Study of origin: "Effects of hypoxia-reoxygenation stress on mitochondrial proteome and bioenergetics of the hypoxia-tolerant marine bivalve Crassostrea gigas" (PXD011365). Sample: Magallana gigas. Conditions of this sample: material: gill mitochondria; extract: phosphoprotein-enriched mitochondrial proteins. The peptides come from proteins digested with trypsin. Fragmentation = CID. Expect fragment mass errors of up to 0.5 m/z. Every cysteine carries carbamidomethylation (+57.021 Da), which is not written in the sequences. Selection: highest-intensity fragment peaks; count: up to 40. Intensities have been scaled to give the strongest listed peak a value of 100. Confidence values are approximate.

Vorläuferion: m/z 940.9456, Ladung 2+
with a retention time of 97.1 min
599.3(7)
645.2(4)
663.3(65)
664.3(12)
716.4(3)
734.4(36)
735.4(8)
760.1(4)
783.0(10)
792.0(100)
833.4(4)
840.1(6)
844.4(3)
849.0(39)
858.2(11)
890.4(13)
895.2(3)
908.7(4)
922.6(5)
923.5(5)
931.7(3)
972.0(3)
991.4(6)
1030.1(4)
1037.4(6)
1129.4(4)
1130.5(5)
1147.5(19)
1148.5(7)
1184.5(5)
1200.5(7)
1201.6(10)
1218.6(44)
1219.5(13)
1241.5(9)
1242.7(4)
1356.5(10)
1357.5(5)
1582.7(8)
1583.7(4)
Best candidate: AINPEN(deam)GFFGVAPGTNM(ox)K 95%
Chemical formula: C83H125N21O27S; Precursor error: -0.4 ppm; Intensity explained: 89%; Measured neutral mass: 1879.877 Da
Identified fragments:
ion	m/z
y6-H2O	645.2
y6	663.3
y6 13C	664.3
y7-H2O	716.4
y7	734.4
y7 13C	735.4
y15-H2O++	783.0
y15++	792.0
y8	833.4
b8	844.4
y16++	849.0
y9	890.4
b9	991.4
y10	1037.4
b11-H2O	1129.4
b11-NH3	1130.5
b11	1147.5
b11 13C	1148.5
y11	1184.5
b12-H2O	1200.5
b12-NH3	1201.6
b12	1218.6
b12 13C	1219.5
y12	1241.5
y12 13C	1242.7
y13	1356.5
y13 13C	1357.5
y15	1582.7
y15 13C	1583.7